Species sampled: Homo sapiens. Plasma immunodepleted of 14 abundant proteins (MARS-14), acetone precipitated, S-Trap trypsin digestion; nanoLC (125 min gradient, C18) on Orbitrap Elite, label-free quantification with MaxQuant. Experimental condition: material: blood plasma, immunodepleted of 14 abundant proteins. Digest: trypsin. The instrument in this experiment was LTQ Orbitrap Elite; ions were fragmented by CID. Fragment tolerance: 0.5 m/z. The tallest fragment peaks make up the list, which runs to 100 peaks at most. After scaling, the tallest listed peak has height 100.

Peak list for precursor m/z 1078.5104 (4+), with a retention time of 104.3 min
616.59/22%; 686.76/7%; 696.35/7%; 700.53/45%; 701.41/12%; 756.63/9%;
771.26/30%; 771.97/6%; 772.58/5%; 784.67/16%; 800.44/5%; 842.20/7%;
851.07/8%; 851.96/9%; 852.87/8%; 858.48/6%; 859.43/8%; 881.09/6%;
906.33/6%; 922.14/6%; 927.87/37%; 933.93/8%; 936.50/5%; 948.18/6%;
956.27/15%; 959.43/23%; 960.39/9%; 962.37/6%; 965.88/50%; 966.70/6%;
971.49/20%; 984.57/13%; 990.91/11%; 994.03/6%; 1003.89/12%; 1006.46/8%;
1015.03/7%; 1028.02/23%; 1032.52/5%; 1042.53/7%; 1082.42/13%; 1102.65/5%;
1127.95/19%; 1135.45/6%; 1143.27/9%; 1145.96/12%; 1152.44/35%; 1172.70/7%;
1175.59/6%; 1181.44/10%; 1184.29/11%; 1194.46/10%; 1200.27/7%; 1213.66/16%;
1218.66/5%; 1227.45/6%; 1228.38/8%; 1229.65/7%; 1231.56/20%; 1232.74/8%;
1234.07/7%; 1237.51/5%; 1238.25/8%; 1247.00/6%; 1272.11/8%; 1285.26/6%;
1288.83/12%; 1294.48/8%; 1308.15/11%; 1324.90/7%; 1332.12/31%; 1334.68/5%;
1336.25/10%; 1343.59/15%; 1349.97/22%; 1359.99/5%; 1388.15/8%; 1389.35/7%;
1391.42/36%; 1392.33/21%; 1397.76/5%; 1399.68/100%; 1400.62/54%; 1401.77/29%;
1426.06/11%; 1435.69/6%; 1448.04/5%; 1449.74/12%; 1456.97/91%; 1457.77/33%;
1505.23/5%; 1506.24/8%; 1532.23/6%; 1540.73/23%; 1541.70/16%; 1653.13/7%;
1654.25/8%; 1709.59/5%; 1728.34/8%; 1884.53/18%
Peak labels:
1399.68	y13
1456.97	b26++
1400.62	y13 isotope
700.53	y13++
1391.42	b25-H2O++
771.26	y7
1540.73	b28++
616.59	y11++
1349.97	b24++
1231.56	y11
1127.95	b20++
1213.66	y11-H2O or b33+++
1082.42	b9-NH3
1288.83	b35+++
1184.29	b21++
851.96	b15++
1232.74	y11 isotope
933.93	b25+++
1042.53	b8
858.48	y8
1285.26	b23++
Ranked matches:
1) YRLHDNQN(deam)GWSGDSAPVELILSDETLPAPEFSPEPESGR (0.55)
2) YRLHDN(deam)QNGWSGDSAPVELILSDETLPAPEFSPEPESGR (0.25)
3) YRLHDNQ(deam)NGWSGDSAPVELILSDETLPAPEFSPEPESGR (0.05)
Protein's organism: Homo sapiens; Precursor neutral mass: 4310.012 Da